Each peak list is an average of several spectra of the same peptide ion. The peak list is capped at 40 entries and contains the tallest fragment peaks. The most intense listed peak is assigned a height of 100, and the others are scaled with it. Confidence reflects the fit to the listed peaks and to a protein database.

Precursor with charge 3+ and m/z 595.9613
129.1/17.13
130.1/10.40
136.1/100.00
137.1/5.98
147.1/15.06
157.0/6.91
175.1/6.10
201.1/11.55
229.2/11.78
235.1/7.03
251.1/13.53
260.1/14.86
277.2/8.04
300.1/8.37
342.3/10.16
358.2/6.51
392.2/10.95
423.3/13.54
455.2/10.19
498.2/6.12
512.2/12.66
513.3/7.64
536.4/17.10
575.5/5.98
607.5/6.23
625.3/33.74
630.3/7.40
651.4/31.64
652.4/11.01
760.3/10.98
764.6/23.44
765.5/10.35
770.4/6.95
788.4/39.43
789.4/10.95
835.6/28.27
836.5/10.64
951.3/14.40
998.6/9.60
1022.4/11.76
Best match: SDHDGLYYAIDIYLK (confidence 99%)
Modifications: none; Calculated monoisotopic mass: 1784.8621 Da; Backbone bonds with an ion: 11 of 14
Labelled peaks: 129.1 y1-H2O, 136.1 immonium Y, 147.1 y1, 175.1 a2, 260.1 y2, 423.3 y3, 455.2 b4, 512.2 b5, 536.4 y4, 625.3 b6, 651.4 y5, 652.4 y5 isotope, 764.6 y6, 765.5 y6 isotope, 770.4 b7-H2O, 788.4 b7, 789.4 b7 isotope, 835.6 y7, 836.5 y7 isotope, 951.3 b8, 998.6 y8, 1022.4 b9

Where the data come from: Sample: Zea mays. The peptide ions were fragmented by HCD. Fragments were measured at unit resolution, so match them within 0.5 m/z.